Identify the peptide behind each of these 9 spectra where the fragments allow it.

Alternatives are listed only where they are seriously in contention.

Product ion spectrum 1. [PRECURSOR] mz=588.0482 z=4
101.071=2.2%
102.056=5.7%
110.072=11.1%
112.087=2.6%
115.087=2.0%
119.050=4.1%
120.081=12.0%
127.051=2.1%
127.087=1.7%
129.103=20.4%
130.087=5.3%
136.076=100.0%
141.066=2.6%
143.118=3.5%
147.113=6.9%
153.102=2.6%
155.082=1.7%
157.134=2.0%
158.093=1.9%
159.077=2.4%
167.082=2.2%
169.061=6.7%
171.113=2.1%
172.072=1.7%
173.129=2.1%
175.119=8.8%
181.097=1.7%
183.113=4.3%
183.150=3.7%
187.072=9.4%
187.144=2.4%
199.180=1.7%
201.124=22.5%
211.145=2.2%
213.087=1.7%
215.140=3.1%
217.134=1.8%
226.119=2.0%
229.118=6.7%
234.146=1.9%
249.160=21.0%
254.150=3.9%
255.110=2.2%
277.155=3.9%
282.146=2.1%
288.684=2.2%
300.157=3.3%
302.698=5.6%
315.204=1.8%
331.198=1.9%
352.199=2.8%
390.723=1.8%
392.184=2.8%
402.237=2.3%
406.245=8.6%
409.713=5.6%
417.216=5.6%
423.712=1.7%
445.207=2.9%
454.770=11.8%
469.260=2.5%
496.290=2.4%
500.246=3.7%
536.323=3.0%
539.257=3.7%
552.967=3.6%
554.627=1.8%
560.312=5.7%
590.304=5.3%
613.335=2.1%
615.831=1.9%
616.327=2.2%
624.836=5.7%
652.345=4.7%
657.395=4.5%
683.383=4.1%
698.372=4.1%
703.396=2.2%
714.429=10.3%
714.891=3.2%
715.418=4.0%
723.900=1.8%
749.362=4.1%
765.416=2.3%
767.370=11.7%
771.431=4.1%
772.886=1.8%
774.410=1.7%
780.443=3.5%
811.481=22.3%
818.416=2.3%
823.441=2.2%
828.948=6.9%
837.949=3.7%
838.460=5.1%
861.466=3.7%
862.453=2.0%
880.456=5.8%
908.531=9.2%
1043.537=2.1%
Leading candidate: unidentified
Neutral mass: 2348.164 Da

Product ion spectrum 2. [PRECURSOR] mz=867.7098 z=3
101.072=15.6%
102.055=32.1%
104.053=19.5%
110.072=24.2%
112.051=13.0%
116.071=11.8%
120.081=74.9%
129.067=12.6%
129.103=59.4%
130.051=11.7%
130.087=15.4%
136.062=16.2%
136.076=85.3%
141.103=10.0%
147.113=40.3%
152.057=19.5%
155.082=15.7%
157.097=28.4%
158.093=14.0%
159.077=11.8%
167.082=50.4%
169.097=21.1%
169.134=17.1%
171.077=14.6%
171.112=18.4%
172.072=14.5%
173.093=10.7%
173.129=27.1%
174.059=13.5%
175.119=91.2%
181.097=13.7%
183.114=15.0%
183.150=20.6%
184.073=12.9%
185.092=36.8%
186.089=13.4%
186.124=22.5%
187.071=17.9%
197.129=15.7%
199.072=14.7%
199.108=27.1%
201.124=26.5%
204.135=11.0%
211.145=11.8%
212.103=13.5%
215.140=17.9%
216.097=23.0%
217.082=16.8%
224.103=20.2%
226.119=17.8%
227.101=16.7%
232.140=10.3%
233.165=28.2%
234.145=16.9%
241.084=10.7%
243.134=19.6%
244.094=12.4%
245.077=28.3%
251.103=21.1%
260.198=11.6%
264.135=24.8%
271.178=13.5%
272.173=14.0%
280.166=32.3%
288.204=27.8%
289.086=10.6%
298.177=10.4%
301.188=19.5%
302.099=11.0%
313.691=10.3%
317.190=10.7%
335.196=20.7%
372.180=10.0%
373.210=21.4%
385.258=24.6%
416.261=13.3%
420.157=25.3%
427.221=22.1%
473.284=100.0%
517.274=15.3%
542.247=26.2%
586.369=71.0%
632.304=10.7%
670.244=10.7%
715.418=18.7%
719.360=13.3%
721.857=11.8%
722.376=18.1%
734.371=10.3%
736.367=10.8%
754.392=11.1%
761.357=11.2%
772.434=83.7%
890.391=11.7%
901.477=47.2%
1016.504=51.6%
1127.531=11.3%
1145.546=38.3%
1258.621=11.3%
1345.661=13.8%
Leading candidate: TNGDSTESSS[Phospho]LPSLEDEGEIGQLR - 30%; TNGDS[Phospho]TESSSLPSLEDEGEIGQLR - 30%; TNGDSTES[Phospho]SSLPSLEDEGEIGQLR - 15%; TNGDST[Phospho]ESSSLPSLEDEGEIGQLR - 15%
Localization is not certain.
Neutral mass: 2600.108 Da
Interpreted peaks (best match): 101.07 = immonium Q, 102.06 = immonium E, 158.09 = y1-NH3, 175.12 = y1, 199.07 = b2-NH3, 216.10 = b2, 271.18 = y2-NH3, 280.17 = int(LPS-H2O), 288.20 = y2, 298.18 = int(LPS), 302.10 = int(DEG), 416.26 = y3, 427.22 = int(PSLE), 473.28 = y4, 542.25 = int(PSLED), 586.37 = y5, 715.42 = y6, 721.86 = y13^2+, 772.43 = y7, 901.48 = y8, 1016.50 = y9, 1127.53 = y10-H2O, 1145.55 = y10, 1258.62 = y11, 1345.66 = y12

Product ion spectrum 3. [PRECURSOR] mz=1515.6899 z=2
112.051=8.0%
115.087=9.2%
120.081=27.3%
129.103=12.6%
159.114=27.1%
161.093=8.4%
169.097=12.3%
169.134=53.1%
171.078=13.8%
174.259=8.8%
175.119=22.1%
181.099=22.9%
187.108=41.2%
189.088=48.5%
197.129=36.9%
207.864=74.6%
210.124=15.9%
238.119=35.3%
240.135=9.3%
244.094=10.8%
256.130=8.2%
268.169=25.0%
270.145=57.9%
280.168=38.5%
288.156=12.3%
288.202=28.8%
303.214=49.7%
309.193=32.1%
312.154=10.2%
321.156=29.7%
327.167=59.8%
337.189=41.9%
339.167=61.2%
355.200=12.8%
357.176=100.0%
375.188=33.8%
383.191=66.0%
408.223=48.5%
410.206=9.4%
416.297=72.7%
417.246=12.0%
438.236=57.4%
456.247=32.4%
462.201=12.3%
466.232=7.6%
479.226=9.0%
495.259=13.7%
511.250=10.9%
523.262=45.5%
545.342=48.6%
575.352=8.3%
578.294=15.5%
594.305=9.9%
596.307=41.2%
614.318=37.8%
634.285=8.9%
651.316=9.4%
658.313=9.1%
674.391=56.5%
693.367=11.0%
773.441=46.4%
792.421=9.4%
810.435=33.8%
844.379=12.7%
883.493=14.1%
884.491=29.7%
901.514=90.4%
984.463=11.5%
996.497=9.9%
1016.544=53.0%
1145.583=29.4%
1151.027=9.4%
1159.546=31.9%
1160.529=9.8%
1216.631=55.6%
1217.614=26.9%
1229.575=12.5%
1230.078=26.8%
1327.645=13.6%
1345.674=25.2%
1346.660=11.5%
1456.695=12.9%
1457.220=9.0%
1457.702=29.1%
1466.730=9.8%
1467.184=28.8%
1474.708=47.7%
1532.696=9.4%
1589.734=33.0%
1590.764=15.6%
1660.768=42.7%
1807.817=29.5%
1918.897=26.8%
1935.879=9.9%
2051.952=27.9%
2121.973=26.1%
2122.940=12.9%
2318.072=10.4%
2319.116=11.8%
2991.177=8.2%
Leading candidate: none found
Neutral mass: 3029.365 Da

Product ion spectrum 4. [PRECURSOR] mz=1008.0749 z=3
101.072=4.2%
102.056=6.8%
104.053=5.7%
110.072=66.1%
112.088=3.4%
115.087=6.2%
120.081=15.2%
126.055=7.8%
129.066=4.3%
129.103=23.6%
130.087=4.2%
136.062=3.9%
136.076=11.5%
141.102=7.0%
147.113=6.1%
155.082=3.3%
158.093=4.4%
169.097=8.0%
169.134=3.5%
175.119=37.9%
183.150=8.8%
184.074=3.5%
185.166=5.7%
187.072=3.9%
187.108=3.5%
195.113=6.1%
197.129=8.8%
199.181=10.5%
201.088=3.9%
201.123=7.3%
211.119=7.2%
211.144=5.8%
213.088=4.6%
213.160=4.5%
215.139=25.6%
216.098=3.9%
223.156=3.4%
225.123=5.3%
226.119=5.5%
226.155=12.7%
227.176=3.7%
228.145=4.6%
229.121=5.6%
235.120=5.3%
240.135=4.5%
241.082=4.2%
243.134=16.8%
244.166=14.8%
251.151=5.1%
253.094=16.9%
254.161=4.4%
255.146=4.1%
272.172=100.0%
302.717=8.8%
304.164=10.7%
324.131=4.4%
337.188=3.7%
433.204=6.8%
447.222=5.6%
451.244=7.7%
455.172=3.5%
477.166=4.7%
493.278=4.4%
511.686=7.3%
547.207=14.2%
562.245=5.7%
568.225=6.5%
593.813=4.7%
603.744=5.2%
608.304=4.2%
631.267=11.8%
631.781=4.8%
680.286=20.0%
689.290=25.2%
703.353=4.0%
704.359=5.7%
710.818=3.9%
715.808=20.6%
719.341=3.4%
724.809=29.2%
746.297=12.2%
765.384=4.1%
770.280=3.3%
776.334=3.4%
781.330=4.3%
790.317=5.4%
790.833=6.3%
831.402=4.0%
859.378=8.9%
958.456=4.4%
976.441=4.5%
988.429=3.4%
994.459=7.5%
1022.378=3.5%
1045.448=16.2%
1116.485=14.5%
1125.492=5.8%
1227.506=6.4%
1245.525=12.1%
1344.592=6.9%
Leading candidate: ELLHDEQEMHDAMVEAGEIDS[Phospho]EEER via the M+1 peak - 99%
Theoretical neutral mass: 3020.2053 Da
Matched intensity: 54%
Neutral mass: 3021.203 Da (M+1 peak)
Interpreted peaks: 101.07 = immonium Q, 102.06 = a1, 104.05 = immonium M, 110.07 = immonium H, 112.09 = immonium R-NH3, 129.07 = int(AG), 158.09 = y1-NH3, 175.12 = y1, 187.07 = int(DA), 199.18 = int(LL-CO), 201.09 = int(EA), 201.12 = int(VE-CO), 215.14 = a2, 223.16 = int(LH-CO), 225.12 = b2-H2O, 227.18 = int(LL), 229.12 = int(VE), 243.13 = b2, 251.15 = int(LH), 253.09 = int(HD), 304.16 = y2, 324.13 = int(HDA), 433.20 = y3, 455.17 = int(MHDA), 493.28 = b4, 562.25 = y4, 608.30 = b5, 631.27 = y5-H3PO4, 631.78 = b10^2+, 680.29 = b11-H2O^2+, 689.29 = b11^2+, 715.81 = b12-H2O^2+, 719.34 = b6-H2O, 724.81 = b12^2+, 746.30 = y6-H3PO4, 781.33 = b13-H2O^2+, 790.32 = b13^2+, 790.83 = b13^2+ isotope, 859.38 = y7-H3PO4, 976.44 = b8-H2O, 988.43 = y8-H3PO4, 994.46 = b8, 1045.45 = y9-H3PO4, 1116.49 = y10-H3PO4, 1125.49 = b9, 1245.53 = b10-NH3, 1344.59 = y12-H3PO4

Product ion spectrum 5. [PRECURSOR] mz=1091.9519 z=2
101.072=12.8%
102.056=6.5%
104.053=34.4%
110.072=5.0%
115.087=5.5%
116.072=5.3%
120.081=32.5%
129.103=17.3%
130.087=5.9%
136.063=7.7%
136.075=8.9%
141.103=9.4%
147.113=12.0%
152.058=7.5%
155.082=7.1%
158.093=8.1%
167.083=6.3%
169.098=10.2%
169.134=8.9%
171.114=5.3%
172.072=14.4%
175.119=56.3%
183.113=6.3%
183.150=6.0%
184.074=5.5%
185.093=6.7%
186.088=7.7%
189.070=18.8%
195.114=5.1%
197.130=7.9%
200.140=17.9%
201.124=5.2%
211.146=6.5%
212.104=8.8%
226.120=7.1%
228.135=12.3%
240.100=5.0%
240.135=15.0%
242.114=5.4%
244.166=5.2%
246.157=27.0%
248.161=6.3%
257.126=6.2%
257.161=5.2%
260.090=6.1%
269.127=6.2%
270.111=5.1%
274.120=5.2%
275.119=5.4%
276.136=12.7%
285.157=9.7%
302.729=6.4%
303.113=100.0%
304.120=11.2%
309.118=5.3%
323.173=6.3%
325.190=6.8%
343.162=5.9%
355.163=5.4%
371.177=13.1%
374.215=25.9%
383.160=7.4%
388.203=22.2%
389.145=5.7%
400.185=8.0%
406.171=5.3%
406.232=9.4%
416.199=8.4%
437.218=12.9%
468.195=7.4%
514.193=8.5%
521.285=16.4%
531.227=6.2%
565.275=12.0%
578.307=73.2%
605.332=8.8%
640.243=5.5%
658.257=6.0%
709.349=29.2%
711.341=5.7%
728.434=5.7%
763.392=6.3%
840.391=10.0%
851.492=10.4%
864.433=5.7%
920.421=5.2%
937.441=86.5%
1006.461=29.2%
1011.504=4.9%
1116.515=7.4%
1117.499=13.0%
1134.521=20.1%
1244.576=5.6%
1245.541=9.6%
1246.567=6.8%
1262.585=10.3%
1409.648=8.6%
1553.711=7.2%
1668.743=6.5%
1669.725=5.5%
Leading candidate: no confident match
Neutral mass: 2181.889 Da

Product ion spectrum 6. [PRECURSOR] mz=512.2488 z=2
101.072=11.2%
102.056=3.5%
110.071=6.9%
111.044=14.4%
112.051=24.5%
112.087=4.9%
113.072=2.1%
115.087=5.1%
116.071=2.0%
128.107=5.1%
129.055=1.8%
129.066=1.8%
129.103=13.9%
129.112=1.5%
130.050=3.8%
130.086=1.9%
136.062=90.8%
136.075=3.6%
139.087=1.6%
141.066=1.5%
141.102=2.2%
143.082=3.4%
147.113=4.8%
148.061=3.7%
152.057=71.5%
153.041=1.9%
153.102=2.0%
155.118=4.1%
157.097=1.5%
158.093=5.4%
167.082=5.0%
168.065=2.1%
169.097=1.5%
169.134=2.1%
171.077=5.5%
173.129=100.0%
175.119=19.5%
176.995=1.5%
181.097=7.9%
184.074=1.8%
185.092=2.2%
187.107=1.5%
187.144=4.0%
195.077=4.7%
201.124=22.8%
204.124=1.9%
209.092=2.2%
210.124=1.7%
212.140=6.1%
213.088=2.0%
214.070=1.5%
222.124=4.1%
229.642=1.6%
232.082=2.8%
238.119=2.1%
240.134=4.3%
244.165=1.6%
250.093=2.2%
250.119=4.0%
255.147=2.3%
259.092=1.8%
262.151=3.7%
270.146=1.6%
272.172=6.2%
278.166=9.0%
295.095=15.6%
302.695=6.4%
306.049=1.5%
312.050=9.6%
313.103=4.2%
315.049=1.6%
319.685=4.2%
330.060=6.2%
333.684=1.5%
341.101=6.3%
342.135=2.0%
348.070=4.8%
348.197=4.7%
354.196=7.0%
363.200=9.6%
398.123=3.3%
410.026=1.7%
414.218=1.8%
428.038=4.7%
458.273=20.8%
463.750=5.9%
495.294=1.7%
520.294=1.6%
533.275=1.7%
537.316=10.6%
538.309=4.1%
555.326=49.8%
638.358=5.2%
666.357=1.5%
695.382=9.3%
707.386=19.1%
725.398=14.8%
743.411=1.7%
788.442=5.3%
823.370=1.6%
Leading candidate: TVST[Phospho]PPVSR - 85%; TVS[Phospho]TPPVSR - 10%
Localization is not certain.
Theoretical neutral mass: 1022.4798 Da
Error: +3.2 ppm
Matched intensity: 36%
Neutral mass: 1022.483 Da
Interpreted peaks (best match): 112.09 = immonium R-NH3, 129.11 = immonium R, 158.09 = y1-NH3, 173.13 = a2, 175.12 = y1, 201.12 = b2, 229.64 = y4^2+, 262.15 = y2, 270.15 = b3-H2O, 278.17 = y5^2+, 319.69 = y6-H3PO4^2+, 363.20 = y7-H3PO4^2+, 458.27 = y4, 537.32 = y5-H2O, 538.31 = y5-H2O isotope, 555.33 = y5, 638.36 = y6-H3PO4, 725.40 = y7-H3PO4, 823.37 = y7

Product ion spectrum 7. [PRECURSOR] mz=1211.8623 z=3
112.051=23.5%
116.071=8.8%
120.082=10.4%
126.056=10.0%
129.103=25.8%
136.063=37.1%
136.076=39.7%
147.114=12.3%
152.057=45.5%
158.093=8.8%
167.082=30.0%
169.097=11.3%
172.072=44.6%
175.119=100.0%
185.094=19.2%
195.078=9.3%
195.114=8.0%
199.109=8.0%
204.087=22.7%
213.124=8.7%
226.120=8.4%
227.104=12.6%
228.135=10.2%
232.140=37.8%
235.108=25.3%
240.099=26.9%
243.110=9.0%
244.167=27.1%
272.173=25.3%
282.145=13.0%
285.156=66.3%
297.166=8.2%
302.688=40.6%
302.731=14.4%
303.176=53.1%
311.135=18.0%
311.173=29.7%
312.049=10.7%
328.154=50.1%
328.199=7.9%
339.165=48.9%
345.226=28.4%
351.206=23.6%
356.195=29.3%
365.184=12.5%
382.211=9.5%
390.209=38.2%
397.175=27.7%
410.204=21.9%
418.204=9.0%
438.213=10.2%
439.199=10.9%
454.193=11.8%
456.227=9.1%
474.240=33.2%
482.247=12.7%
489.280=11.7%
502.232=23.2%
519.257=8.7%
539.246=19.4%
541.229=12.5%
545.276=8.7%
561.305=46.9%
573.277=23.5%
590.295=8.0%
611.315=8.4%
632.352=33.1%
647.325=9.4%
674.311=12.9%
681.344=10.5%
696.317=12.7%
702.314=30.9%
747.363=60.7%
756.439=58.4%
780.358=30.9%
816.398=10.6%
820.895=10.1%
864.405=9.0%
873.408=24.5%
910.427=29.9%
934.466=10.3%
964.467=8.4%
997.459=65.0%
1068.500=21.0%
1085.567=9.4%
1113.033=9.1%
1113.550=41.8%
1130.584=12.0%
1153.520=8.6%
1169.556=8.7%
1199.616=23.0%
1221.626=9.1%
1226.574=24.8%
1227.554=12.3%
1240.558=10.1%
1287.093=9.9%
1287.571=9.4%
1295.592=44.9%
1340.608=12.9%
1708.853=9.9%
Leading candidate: unknown
Neutral mass: 3632.565 Da

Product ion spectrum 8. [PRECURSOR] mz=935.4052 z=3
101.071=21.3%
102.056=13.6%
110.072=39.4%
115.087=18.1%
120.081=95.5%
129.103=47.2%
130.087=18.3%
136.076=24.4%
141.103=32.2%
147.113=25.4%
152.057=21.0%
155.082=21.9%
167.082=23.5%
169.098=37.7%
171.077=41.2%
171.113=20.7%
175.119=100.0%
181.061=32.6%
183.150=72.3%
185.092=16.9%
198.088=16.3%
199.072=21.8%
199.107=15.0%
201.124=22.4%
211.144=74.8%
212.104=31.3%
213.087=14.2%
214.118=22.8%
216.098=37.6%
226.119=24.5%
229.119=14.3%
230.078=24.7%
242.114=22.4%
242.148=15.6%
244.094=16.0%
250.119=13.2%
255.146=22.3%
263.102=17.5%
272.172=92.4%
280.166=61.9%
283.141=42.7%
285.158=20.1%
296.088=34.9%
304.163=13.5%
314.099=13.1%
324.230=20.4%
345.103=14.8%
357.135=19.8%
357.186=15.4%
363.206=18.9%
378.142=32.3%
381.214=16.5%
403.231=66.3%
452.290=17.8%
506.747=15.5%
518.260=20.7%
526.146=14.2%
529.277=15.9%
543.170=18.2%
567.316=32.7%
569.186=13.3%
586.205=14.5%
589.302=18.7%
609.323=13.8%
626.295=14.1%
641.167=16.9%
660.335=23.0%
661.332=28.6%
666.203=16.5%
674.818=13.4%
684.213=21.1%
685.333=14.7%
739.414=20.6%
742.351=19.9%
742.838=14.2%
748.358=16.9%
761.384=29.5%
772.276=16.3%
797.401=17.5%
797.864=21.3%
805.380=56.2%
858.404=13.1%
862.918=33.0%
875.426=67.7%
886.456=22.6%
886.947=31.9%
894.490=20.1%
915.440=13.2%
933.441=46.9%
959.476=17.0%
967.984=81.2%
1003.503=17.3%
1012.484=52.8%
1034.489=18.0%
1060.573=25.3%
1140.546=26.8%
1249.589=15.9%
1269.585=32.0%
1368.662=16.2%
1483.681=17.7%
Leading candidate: AS[Phospho]TDNDDAPLLQDVEQHNTAADVER - 75%; AST[Phospho]DNDDAPLLQDVEQHNTAADVER - 25%
Localization is not certain.
Neutral mass: 2803.194 Da
Interpreted peaks (best match): 101.07 = immonium Q, 102.06 = immonium E, 110.07 = immonium H, 175.12 = y1, 242.11 = b3-H3PO4, 304.16 = y2, 324.23 = int(PLL), 345.10 = int(DND), 403.23 = y3, 452.29 = int(PLLQ), 506.75 = y9^2+, 518.26 = y4, 567.32 = int(PLLQD), 586.21 = b6-H3PO4, 589.30 = y5, 626.30 = y11-H2O^2+, 660.34 = y6, 742.35 = y13^2+, 761.38 = y7, 772.28 = b8-H3PO4, 797.86 = y14-NH3^2+, 858.40 = y8-NH3, 862.92 = y15^2+, 875.43 = y8, 959.48 = y17-NH3^2+, 967.98 = y17^2+, 1003.50 = y18^2+, 1012.48 = y9, 1140.55 = y10, 1269.59 = y11, 1368.66 = y12, 1483.68 = y13

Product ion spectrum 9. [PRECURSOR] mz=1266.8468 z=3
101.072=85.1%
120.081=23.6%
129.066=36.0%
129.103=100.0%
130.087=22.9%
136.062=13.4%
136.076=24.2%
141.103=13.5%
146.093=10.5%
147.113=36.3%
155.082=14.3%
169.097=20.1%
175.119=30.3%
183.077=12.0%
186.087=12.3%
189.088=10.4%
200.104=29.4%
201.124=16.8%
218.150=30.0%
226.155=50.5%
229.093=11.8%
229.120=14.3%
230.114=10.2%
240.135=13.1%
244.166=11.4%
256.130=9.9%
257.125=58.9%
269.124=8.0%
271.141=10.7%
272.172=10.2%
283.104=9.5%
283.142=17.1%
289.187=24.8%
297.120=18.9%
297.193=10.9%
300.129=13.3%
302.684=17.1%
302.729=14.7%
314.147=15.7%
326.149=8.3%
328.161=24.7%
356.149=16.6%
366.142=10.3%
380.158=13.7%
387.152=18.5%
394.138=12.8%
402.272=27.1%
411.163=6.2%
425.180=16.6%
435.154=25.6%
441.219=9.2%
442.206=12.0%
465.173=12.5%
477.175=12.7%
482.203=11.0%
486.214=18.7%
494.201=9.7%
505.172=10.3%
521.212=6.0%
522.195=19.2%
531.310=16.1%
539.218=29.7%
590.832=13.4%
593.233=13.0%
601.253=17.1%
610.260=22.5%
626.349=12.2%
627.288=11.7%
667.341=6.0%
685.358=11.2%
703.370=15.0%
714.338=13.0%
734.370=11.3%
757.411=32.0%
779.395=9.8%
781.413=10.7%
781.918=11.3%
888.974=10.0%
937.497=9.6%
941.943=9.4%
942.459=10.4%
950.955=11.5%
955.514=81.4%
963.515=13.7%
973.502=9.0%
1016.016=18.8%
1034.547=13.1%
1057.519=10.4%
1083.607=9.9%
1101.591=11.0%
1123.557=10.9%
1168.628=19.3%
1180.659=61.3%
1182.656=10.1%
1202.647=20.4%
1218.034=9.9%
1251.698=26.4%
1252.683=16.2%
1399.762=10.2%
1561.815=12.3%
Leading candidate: GAQANNATES[Phospho]GDEDDDAS[Phospho]DVDYFAPKPTPEELAAK - 55%; GAQANNAT[Phospho]ESGDEDDDAS[Phospho]DVDYFAPKPTPEELAAK - 35%; GAQANNAT[Phospho]ES[Phospho]GDEDDDASDVDYFAPKPTPEELAAK - 10%
Localization is not certain.
Neutral mass: 3797.519 Da
Interpreted peaks (best match): 101.07 = a2, 120.08 = immonium F, 129.07 = b2, 129.10 = y1-H2O, 130.09 = y1-NH3, 136.08 = immonium Y, 141.10 = int(AP-CO), 147.11 = y1, 169.10 = int(AP), 186.09 = int(AN), 200.10 = int(AQ), 201.12 = y2-NH3, 218.15 = y2, 226.16 = int(PK), 229.09 = int(NN), 257.13 = b3, 271.14 = int(AQA), 289.19 = y3, 297.19 = int(APK), 300.13 = int(ANN), 314.15 = int(QAN), 328.16 = b4, 356.15 = int(PEE), 402.27 = y4, 425.18 = b5-NH3, 442.21 = b5, 531.31 = y5, 539.22 = b6-NH3, 590.83 = y11^2+, 610.26 = b7-NH3, 626.35 = y12^2+, 627.29 = b7, 757.41 = y7, 781.41 = y14^2+, 781.92 = y14^2+ isotope, 937.50 = y9-H2O, 955.51 = y9, 1016.02 = y19-H3PO4^2+, 1083.61 = y10, 1180.66 = y11, 1251.70 = y12, 1252.68 = y12 isotope, 1561.82 = y14

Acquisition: In terms of species, the sample is from Neurospora crassa. The study asks how Neurospora crassa changes protein phosphorylation in the first minutes after sensing plant cell wall-related sugars. Sucrose-grown wild-type mycelium was starved briefly, then shifted for 2 min to D-galacturonic acid plus L-rhamnose, D-glucose, D-xylose, cellobiose or glucomannodextrins, or kept for 1 h without carbon, with 4 biological replicates. Global proteome and IMAC-enriched phosphoproteome were measured label-free. The instrument was Q Exactive.